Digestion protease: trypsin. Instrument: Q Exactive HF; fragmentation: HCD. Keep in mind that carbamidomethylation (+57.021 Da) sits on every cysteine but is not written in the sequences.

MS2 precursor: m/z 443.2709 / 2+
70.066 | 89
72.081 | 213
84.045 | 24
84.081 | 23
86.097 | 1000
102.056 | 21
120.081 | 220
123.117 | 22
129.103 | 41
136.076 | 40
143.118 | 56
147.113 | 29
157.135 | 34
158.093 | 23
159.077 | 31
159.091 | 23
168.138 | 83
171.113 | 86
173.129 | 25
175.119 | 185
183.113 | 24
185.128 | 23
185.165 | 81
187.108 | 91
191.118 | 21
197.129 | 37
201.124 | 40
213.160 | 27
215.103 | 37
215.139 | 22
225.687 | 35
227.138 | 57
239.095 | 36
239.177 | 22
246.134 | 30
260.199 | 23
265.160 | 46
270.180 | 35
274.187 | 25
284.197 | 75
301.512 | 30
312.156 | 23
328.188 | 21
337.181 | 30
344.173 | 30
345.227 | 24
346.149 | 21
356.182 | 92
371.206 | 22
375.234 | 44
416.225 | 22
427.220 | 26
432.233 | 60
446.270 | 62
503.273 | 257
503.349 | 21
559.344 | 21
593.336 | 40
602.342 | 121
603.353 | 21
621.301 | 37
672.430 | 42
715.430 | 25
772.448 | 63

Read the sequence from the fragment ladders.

Precursor record: m/z 443.2709 | charge 2+ | neutral mass 884.527 Da.

y ladder from the C-terminus, baseline water + proton = 19.018:
y1 175.119: +156.101 = R
y3 432.233: +257.114 = a mass that would fit A + W, or E + Q
y4 503.273: +71.040 = A
y5 602.342: +99.069 = V
y6 715.430: +113.088 = L/I
y7 772.448: +57.018 = G
Interval from the last y ion to the full peptide (MH+): 113.09 = L/I

b series, read from the N-terminus, starting from a proton (1.007):
b2 171.113: +170.106 = a mass that would fit A + V, or G + L/I
b3 284.197: +113.084 = L/I

Together the steps give LGLVA[257.114 Da]R, with each open stretch written as its mass. L is written for L/I.

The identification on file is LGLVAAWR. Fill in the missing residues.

AW accounts for the 257.114 gap (calc. 257.116).
The whole peptide comes to 884.523 Da, against 884.527 measured.

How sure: almost certain
Annotation: 175.119 y1+; 432.233 y3+; 503.273 y4+; 602.342 y5+; 715.430 y6+; 772.448 y7+; 171.113 b2+; 284.197 b3+; 158.093 y1-NH3+; 344.173 y2-NH3+; 143.118 a2+; 185.165 LV-CO internal; 213.160 LV internal; 270.180 GLV internal; 72.081 V immonium; 86.097 L/I immonium; 159.091 W immonium